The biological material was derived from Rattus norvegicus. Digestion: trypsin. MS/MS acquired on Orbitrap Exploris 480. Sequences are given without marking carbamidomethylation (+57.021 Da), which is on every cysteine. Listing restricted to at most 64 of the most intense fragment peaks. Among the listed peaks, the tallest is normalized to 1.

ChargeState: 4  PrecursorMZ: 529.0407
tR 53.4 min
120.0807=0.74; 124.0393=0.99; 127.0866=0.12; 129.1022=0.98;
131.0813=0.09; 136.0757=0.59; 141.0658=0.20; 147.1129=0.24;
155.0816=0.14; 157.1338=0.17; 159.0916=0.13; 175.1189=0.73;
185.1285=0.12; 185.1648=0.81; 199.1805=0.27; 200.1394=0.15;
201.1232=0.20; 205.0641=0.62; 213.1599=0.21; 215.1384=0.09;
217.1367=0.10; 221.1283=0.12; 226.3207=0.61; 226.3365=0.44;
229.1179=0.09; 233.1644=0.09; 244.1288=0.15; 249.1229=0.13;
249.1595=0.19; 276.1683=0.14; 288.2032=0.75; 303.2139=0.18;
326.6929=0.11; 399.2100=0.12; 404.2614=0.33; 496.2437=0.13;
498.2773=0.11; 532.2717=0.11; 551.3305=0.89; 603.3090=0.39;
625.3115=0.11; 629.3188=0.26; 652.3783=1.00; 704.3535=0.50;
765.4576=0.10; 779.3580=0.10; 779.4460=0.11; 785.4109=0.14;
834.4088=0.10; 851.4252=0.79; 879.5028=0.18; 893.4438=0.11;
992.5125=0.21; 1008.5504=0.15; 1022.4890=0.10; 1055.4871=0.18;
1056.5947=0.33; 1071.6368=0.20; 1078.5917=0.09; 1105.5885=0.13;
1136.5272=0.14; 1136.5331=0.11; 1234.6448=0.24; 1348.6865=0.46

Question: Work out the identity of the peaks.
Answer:
y_1+ +R 175.1189
y_2+ +K 303.2139
y_3+ +T 404.2614
y_4+ +F 551.3305
y_4++ 276.1683
y_5+ +T 652.3783
y_5++ 326.6929
y_6+ +I 765.4576
y_7+ +N 879.5028
y_8+ +E 1008.5504
b_2+ +VI 213.1599
b_9+ 992.5125
b_11+ +LE 1234.6448
b_12+ +N 1348.6865
a_2+ 185.1648
imm F 120.0807

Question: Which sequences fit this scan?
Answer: VIDKDGIHNLENITFTKR [99%]
Another precursor seems to contribute: GM[+15.9949]FTAEDLR, charge 2, m/z 528.25; its peaks: b_2+ 205.0641, y_2+ 288.2032, y_4+ 532.2717, y_5+ 603.3090, y_6+ 704.3535, y_7+ 851.4252